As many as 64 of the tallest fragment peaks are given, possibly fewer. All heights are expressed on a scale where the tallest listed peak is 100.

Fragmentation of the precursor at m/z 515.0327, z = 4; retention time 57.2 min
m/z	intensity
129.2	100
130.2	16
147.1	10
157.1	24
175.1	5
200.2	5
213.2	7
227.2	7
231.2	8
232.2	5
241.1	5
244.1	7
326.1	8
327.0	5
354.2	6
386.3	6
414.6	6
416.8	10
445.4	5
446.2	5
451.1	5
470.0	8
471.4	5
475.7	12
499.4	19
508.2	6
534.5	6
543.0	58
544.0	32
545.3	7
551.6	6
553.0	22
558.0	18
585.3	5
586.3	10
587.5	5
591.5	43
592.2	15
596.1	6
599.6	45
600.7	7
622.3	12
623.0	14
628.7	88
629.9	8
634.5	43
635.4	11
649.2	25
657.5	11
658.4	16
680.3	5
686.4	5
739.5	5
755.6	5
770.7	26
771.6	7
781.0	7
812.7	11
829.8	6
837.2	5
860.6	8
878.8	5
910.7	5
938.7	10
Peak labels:
| m/z | ion |
|---|---|
| 147.1 | y1 |
| 445.4 | y4 |
| 499.4 | y9++ |
| 543.0 | y10++ |
| 599.6 | y11++ |
| 649.2 | y12++ |
| 475.7 | y13+++ |
| 770.7 | y14++ |
| 558.0 | y15+++ |
| 591.5 | y16+++ |
| 634.5 | y17+++ |
| 157.1 | b2 |
| 860.6 | b8 |
| 129.2 | a2 or y1-H2O |
First choice: GVETMDKVISGIRPEANLK, firm, 99%
Modifications: none
Molecular formula: C88H153N25O29S
Theoretical neutral mass: 2056.0987 Da
Error: +1.5 ppm
Matched intensity: 47%
Bonds covered: 11 of 18
Order taken from the database: G1-V2, G11-E15, A16-L18

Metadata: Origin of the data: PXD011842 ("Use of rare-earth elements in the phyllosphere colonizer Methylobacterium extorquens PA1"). The sample was prepared from Methylorubrum extorquens PA1. Conditions of this sample: strain: PA1; material: bacterial cells. Digestion of the proteins employed trypsin. Measured on Orbitrap Fusion (HCD). The fragment scans are low resolution (about ±0.5 m/z).